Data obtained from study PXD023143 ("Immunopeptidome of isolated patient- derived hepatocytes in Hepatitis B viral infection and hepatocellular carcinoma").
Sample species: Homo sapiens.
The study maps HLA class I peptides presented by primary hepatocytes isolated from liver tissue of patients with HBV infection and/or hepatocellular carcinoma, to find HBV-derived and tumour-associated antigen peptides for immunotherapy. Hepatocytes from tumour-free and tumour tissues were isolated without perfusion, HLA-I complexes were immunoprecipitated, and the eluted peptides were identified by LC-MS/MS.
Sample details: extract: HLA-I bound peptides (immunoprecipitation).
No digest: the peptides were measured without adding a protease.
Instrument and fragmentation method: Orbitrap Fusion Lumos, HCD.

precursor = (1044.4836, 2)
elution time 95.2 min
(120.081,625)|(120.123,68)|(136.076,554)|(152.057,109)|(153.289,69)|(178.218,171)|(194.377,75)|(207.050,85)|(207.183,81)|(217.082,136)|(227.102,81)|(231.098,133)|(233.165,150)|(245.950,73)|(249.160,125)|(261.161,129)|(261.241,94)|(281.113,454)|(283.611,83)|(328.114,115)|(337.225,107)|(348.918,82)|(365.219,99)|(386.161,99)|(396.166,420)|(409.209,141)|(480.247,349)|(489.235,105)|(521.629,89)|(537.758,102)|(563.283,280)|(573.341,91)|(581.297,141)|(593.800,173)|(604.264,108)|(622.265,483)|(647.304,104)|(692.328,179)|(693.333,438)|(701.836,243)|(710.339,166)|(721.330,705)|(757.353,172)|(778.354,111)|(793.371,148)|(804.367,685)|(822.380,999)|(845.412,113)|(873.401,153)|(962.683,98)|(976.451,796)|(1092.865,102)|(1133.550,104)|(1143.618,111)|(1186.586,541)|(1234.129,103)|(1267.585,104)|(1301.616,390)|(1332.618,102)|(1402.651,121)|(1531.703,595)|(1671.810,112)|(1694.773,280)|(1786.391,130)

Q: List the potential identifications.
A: (-17.03)-QFHPEVTPGPIDTEYLFD
Est. probability: 99%

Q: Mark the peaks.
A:
y2 +FD	281.113
b3 +(-17.03)-QFH	396.166
b5 +PE	622.265
b6 +V	721.330
b7 +T	822.380
b9 +PG	976.451
b11 +PI	1186.586
b11^2	593.800
b12 +D	1301.616
b13 +T	1402.651
b13^2	701.836
b14 +E	1531.703
b15 +Y	1694.773
b7-H2O	804.367
b14-H2O^2	757.353
a6	693.333
internal DT	217.082
internal PE	227.102
internal TE	231.098
internal LF-CO	233.165
internal LF	261.161
internal PGPI	365.219
internal PGPID	480.247
internal PEVTPG	581.297
immonium F	120.081
immonium Y	136.076

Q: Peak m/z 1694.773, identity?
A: The peak at m/z 1694.773 is assigned to b15, which represents the first 15 residues (QFHPEVTPGPIDTEY), charge 1+.